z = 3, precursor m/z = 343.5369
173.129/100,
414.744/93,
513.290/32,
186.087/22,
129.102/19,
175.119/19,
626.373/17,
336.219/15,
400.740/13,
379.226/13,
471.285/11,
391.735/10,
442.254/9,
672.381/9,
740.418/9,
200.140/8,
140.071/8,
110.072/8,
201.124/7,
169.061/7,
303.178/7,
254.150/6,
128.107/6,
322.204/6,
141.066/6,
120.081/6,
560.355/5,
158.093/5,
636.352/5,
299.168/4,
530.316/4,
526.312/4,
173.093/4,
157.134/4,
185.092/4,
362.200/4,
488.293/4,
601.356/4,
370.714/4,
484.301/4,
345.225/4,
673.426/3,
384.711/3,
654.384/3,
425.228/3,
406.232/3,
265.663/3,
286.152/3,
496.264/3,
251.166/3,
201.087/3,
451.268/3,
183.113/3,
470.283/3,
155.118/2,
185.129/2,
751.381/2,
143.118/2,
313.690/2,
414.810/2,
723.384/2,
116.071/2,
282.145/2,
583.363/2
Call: SLANIARQR
Posterior probability: 0.99
Mods: none | Molecular formula: C42H77N17O13 | Bond coverage: 7 of 8 | Source protein: Symplekin (SYMPK, Q92797) | Location: 259-267 | Protein's organism: Homo sapiens | Observed mass: 1027.589 Da | Order taken from the database: A6-R7
Annotated peaks:
int LA-CO: 157.134
y1-NH3+: 158.093
a2+: 173.129
y1+: 175.119
b2-H2O+: 183.113
int LA: 185.129
int AN: 186.087
b2+: 201.124
b3-H2O+: 254.150
y4++: 265.663
y2-NH3+: 286.152
y2+: 303.178
y5-NH3++: 313.690
y5++: 322.204
y6-NH3++: 370.714
y6++: 379.226
y7-NH3++: 406.232
y7++: 414.744
y3-NH3+: 442.254
y8++: 471.285
y4-NH3+: 513.290
y4+: 530.316
y5-NH3+: 626.373
y6-NH3+: 740.418

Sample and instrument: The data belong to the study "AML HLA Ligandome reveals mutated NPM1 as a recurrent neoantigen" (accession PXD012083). The biological material was derived from Homo sapiens. The sample: clinical group: acute myeloid leukemia; extract: HLA-bound peptides (immunoprecipitation). These are peptides measured without any protease digest. Precursors were fragmented using HCD.